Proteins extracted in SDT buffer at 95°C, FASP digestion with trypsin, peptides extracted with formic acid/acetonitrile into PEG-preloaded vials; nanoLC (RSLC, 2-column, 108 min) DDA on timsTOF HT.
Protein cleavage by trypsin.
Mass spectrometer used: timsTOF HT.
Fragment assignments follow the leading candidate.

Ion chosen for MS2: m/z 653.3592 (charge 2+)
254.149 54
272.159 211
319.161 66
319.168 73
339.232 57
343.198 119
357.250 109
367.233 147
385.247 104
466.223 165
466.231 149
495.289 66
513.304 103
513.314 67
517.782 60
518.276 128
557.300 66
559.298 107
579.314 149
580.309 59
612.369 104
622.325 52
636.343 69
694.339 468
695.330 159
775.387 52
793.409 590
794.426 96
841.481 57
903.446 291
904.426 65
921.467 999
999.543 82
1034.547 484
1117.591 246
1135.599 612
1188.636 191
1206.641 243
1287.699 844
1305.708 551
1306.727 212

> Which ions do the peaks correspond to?
319.16: y3 +DGK, 466.23: y4 +F, 579.31: y5 +L, 694.34: y6 +D, 793.41: y7 +V, 921.47: y8 +Q, 1034.55: y9 +L, 517.78: y9²⁺, 1135.60: y10 +T, 1206.64: y11 +A, 272.16: b3 +VAT, 385.25: b4 +L, 513.30: b5 +Q, 612.37: b6 +V, 775.39: y7-H2O, 903.45: y8-H2O, 904.43: y8-NH3, 1117.59: y10-H2O, 559.30: y10-H2O²⁺, 1188.64: y11-H2O, 254.15: b3-H2O, 367.23: b4-H2O, 495.29: b5-H2O, 357.25: a4, 1305.71: p, 343.20: int TLQ

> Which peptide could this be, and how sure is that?
VATLQVDLFDGK [99%]

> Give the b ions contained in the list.
b3, b4, b5 and b6.

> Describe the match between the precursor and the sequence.
Using the theoretical m/z of 653.3561, one obtains an error of +4.8 ppm.

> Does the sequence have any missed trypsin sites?
No, none.